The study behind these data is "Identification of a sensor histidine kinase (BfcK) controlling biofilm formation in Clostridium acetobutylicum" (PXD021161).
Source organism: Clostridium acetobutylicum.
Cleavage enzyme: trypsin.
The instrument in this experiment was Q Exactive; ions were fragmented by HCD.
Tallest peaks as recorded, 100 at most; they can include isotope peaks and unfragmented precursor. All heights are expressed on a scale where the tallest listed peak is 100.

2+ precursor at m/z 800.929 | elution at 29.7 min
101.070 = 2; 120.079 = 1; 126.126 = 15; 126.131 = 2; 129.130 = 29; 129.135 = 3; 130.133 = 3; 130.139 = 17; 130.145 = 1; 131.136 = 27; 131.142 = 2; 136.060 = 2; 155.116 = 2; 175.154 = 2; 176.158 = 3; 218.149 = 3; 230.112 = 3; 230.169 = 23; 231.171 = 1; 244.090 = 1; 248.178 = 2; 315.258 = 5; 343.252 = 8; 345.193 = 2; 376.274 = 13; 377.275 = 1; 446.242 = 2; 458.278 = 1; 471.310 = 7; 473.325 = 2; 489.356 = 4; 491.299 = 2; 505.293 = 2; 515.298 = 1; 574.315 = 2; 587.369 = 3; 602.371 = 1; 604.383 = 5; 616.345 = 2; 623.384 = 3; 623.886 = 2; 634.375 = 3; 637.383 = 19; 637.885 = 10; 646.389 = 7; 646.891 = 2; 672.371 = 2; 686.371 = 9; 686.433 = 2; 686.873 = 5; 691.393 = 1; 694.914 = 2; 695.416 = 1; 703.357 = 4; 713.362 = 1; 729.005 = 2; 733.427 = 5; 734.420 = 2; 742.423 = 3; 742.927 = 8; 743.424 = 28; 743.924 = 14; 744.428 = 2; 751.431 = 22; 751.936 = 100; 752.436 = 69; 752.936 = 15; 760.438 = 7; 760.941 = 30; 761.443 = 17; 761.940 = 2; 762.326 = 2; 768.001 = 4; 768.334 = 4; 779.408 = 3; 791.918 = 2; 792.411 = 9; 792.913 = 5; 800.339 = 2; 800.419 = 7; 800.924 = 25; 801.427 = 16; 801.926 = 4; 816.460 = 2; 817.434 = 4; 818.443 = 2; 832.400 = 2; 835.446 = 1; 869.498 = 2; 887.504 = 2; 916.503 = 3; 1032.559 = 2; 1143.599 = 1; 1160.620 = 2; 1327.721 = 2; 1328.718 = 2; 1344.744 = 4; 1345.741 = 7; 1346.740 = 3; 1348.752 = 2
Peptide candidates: {"[TMT6plex]-IQYGGS[Phospho]VK[TMT6plex]PN": "99%"}
Modifications: a TMT 6/10/11-plex tag on the N-terminus, phosphorylation on S6 and a TMT 6/10/11-plex tag on K8; Elemental formula: C63[13C]8H116N15[15N]2O22P; Backbone bonds with an ion: 7 of 9; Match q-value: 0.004; Source protein: Triosephosphate isomerase (tpiA, O52633); Species: Clostridium acetobutylicum; Observed mass: 1599.843 Da
Peak annotations: y2 (230.112), y3 (587.369), y4 (686.433), b1 (343.252), b2 (471.310), b3 (634.375), b4 (691.393), b8 2+ (686.371), y7-H3PO4 (869.498), y8-H3PO4 (1032.559), y9-H3PO4 (1160.620), b6-H3PO4 (817.434), b7-H3PO4 (916.503), b8-H3PO4 2+ (637.383), a1 (315.258), parent-H3PO4 2+ (751.936), parent-H2O 2+ (791.918), parent-NH3 2+ (792.411), parent 2+ (800.924), imm(Q) (101.070), intact tag (230.169), reporter ion (126.126), reporter ion (126.131), reporter ion (129.130), reporter ion (129.135), reporter ion (130.133), reporter ion (130.139), reporter ion (130.145), reporter ion (131.136), reporter ion (131.142), intact tag isotope (231.171), b8-H3PO4 2+ isotope (637.885), b8 2+ isotope (686.873), parent-H3PO4 2+ isotope (752.436), parent-H3PO4 2+ 2nd isotope (752.936), parent-NH3 2+ isotope (792.913), parent 2+ isotope (801.427), parent 2+ 2nd isotope (801.926), b6-H3PO4 isotope (818.443)